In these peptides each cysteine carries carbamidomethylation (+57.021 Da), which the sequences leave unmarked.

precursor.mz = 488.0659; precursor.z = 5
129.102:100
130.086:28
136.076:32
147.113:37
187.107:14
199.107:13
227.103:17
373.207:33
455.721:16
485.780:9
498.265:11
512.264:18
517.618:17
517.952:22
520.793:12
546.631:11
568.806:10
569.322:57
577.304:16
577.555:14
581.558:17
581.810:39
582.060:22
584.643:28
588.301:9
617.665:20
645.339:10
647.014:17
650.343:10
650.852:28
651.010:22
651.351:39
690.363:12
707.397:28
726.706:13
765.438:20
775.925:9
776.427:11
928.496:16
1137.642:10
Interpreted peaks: 129.102 = y1-H2O; 130.086 = y1-NH3; 136.076 = imm(Y); 147.113 = y1; 187.107 = y3 2+; 199.107 = internal-PE-CO; 227.103 = internal-PE; 373.207 = y3; 512.264 = b9 2+; 517.618 = y13 3+; 517.952 = y13 3+ M+1; 520.793 = y9 2+; 546.631 = y14 3+; 568.806 = b10 2+; 569.322 = y10 2+; 584.643 = y15 3+; 617.665 = b16 3+; 650.343 = b11 2+; 650.852 = y11 2+; 651.351 = y11 2+ M+1; 707.397 = y12 2+; 775.925 = y13 2+; 776.427 = y13 2+ M+1; 1137.642 = y10
Match: IKQESVNSHIYPAIRNVNPEK [confident]
Mods: none; Molecular formula: C107H174N32O33; Calculated monoisotopic mass: 2435.2921 Da; Precursor mass error: +0.4 ppm; Bonds covered: 10 of 20; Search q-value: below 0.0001; From protein: Uncharacterized protein LOC113496134 (LOC113496134, A0A7E5VRY9); Neutral mass: 2435.293 Da

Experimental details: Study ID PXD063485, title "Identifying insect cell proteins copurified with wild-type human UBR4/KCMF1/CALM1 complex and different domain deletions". The sample was prepared from Trichoplusia ni. Sample details: strain: High Five cells; material: purified recombinant human UBR4/KCMF1/CALM1 complex with copurified insect proteins; extract: HisTrap affinity and size-exclusion purification. The protein sample was treated with trypsin for digestion. Measured on Orbitrap Exploris 480 (HCD).